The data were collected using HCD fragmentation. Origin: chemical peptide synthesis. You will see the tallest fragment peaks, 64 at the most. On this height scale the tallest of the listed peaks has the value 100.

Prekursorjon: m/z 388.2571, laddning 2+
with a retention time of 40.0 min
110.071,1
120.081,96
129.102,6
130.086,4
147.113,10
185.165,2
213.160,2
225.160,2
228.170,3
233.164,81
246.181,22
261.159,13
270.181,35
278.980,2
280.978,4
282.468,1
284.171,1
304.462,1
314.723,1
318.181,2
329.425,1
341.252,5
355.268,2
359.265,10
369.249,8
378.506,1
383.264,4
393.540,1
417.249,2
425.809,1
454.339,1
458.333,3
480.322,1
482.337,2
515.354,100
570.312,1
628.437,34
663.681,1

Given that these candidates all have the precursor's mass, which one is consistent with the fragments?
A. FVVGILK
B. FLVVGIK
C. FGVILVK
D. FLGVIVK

Option D. Matching b and y ions: 3 for A, 5 for B, 6 for C and 10 for D.

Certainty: near certain
Fragment matches: 120.08 = F immonium, 129.10 = y1-H2O, 130.09 = y1-NH3, 147.11 = y1, 185.17 = internal VI-CO, 213.16 = internal VI, 228.17 = y2-H2O, 233.16 = a2, 246.18 = y2, 261.16 = b2, 270.18 = internal LGV, 314.72 = y6^2+, 318.18 = b3, 341.25 = y3-H2O, 359.27 = y3, 369.25 = internal GVIV, 383.26 = internal LGVI, 417.25 = b4, 458.33 = y4, 515.35 = y5, 628.44 = y6